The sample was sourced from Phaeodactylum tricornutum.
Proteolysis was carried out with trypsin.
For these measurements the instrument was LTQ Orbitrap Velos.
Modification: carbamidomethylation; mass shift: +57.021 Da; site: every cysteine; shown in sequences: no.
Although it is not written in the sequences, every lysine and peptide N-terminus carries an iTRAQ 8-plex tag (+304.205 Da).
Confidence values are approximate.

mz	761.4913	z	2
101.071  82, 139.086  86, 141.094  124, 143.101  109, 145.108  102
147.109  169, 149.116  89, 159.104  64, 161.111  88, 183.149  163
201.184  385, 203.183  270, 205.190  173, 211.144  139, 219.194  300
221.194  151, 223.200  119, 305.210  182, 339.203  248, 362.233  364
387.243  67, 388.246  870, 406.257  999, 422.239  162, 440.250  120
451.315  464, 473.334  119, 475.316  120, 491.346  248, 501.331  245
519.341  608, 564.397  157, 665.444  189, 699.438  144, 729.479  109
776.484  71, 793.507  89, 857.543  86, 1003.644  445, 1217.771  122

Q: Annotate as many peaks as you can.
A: 406.257 is b1, 388.246 is y4-H2O^2, 519.341 is b2, 451.315 is y1, 1003.644 is y6, 339.203 is internal PLQ, 491.346 is a2, 501.331 is b2-H2O, 665.444 is y3, 305.210 is cleaved tag, 183.149 is internal IP-CO, 564.397 is y2, 211.144 is internal IP, 440.250 is internal PLQT, 729.479 is b4, 793.507 is y4, 857.543 is b5, 101.071 is immonium Q, 776.484 is y4-NH3

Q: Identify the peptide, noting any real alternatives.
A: TIPLQTLK
Estimated confidence: very strong

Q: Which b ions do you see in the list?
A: b1, b2, b4 and b5.

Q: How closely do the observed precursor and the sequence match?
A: Theoretical m/z 761.4948; mass error -4.7 ppm.